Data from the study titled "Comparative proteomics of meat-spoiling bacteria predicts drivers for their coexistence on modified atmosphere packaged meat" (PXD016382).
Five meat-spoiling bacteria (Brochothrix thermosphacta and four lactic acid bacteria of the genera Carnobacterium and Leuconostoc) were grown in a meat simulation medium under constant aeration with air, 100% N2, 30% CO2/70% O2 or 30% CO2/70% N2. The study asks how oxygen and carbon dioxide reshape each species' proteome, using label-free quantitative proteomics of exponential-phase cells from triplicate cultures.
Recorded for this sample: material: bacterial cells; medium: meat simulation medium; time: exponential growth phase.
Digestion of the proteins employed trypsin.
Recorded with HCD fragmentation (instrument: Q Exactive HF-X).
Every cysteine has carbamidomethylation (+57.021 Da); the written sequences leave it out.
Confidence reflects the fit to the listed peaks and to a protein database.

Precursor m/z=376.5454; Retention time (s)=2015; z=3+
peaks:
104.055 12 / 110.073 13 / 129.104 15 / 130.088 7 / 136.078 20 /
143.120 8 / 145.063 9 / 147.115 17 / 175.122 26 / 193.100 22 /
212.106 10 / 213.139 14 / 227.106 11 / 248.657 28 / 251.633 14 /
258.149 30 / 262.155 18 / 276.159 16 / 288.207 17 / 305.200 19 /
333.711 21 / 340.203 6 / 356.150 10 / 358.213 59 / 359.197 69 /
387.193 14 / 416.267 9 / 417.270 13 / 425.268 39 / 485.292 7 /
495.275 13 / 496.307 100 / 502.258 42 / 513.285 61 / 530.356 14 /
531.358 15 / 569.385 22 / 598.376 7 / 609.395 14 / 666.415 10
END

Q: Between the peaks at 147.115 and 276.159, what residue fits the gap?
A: With a residue mass of 129.043, glutamate (E) matches the gap of 129.044.

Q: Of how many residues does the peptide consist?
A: 9 residues in total.

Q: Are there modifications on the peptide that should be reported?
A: No, none.

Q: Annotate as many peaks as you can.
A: 129.104 y1-H2O; 130.088 y1-NH3; 147.115 y1; 251.633 y4++; 258.149 y2-H2O; 276.159 y2; 356.150 int(PEE); 387.193 y3-H2O; 485.292 a4; 495.275 b4-H2O; 502.258 y4; 513.285 b4

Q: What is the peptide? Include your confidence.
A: ERLNLPEEK, confident, 99%

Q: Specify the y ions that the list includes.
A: y1, y2 and y4.

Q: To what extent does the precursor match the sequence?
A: Calc. m/z 376.5400, error +14.3 ppm.